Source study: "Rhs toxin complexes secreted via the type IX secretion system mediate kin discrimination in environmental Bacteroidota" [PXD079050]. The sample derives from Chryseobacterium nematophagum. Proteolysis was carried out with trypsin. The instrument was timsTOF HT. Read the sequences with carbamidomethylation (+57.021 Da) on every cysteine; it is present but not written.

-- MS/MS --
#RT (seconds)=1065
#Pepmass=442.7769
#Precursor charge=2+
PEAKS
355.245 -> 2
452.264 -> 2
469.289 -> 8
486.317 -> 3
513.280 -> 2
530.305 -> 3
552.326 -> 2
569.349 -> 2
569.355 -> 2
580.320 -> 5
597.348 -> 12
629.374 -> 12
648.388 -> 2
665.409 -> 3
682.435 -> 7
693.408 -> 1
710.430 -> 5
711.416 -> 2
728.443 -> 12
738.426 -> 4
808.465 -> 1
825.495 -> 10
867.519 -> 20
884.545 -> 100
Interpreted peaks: b3 = 355.245, b4-NH3 = 452.264, b4 = 469.289, y4-NH3 = 513.280, y4 = 530.305, a5 = 569.355, b5-NH3 = 580.320, b5 = 597.348, y5 = 629.374, a6 = 682.435, b6-NH3 = 693.408, b6 = 710.430, y6-NH3 = 711.416, y6 = 728.443, prec = 884.545
Ranking: {"RVVNQIR": 0.99}
PTMs: none
Calculated monoisotopic mass: 883.5352 Da
Mass error: +4.6 ppm
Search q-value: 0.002
Neutral mass: 883.539 Da
Termini: one end was not made by the enzyme